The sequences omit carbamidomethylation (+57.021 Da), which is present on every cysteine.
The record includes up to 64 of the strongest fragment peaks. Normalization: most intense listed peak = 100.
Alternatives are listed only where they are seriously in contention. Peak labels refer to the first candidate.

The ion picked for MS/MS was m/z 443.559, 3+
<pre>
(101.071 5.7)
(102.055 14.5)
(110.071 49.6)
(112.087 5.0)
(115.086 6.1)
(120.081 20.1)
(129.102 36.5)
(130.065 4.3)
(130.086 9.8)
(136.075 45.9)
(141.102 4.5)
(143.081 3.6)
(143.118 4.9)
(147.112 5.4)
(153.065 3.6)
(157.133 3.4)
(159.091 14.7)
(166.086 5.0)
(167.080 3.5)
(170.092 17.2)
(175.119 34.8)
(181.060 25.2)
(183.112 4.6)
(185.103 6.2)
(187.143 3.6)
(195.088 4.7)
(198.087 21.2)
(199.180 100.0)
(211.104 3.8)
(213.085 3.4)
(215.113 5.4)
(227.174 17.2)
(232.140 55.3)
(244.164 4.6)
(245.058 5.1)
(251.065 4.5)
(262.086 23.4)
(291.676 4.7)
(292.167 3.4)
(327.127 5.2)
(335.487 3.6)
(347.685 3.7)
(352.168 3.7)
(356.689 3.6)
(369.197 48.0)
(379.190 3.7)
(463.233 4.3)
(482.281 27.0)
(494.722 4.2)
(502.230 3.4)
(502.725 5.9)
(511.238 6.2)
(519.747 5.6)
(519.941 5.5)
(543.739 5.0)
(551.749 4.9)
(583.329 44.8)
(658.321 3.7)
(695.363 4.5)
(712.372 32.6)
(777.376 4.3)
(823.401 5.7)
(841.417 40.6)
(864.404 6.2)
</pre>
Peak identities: y1 175.119 | y2 232.140 | y3 369.197 | y3 2+ 185.103 | y4 482.281 | y5 583.329 | y5 2+ 292.167 | y6 712.372 | y6 2+ 356.689 | y7 841.417 | y8 2+ 494.722 | y9 2+ 551.749 | b2 227.174 | y2-NH3 215.113 | y3-NH3 352.168 | y6-H2O 2+ 347.685 | y7-H2O 823.401 | y9-CH4SO 2+ 519.747 | a2 199.180 | int. HG 195.088 | int. NM[Oxidation] 262.086 | E immonium 102.055 | H immonium 110.071 | R-NH3 immonium 112.087
Best match: LLNM[Oxidation]EETLHGR
Assignment confidence: near certain, 99%
Could also be: none
Matched intensity: 62%
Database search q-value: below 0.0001
Observed mass: 1327.655 Da

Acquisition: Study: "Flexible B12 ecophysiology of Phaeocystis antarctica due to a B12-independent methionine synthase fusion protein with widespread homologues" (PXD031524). The sample originates from Phaeocystis antarctica. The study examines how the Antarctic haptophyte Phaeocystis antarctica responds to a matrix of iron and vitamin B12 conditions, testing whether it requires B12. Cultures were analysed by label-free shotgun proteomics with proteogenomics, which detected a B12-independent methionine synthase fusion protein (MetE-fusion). For digestion, trypsin was used. Instrument for these spectra: Q Exactive.